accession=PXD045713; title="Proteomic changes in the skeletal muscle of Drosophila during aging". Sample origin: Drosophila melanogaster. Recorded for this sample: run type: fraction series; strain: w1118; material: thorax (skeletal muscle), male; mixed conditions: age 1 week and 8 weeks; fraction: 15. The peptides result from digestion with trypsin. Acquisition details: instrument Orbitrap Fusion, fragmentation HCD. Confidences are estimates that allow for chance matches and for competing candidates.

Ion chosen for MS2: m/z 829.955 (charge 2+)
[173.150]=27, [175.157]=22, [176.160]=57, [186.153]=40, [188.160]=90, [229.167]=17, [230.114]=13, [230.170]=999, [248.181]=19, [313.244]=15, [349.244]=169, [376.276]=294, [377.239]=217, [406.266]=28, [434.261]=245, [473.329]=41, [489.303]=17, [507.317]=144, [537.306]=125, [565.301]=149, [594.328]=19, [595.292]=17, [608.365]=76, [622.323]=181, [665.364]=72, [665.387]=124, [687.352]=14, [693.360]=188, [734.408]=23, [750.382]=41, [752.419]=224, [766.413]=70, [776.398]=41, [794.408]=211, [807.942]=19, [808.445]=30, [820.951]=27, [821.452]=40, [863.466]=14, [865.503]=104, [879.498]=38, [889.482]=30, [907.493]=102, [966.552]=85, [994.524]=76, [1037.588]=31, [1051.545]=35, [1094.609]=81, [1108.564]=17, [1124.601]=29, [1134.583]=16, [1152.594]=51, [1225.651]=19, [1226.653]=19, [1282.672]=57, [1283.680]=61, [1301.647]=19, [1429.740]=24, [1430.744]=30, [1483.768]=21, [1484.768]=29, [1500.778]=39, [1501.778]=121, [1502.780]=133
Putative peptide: [TMT6plex]-FGMGATLSGTMK[TMT6plex]
ID confidence: almost certain
Modified residues: a TMT 6/10/11-plex tag on the N-terminus and a TMT 6/10/11-plex tag on K12; Elemental formula: C67[13C]8H125N15[15N]2O20S2; Theoretical neutral mass: 1657.8937 Da; Residues the ladder does not order: none
Identified fragments: 376.276 -> y1, 507.317 -> y2, 608.365 -> y3, 665.387 -> y4, 752.419 -> y5, 865.503 -> y6, 966.552 -> y7, 1037.588 -> y8, 1094.609 -> y9, 1225.651 -> y10, 1282.672 -> y11, 377.239 -> b1, 434.261 -> b2, 565.301 -> b3, 622.323 -> b4, 693.360 -> b5, 794.408 -> b6, 907.493 -> b7, 994.524 -> b8, 1051.545 -> b9, 1152.594 -> b10, 489.303 -> y2-H2O, 734.408 -> y5-H2O, 776.398 -> b6-H2O, 889.482 -> b7-H2O, 1134.583 -> b10-H2O, 349.244 -> a1, 406.266 -> a2, 537.306 -> a3, 594.328 -> a4, 665.364 -> a5, 766.413 -> a6, 879.498 -> a7, 1124.601 -> a10, 820.951 -> p-H2O 2+, 230.114 -> GAT internal, 230.170 -> intact tag, 821.452 -> p-H2O 2+ isotope, 1226.653 -> y10 isotope, 1283.680 -> y11 isotope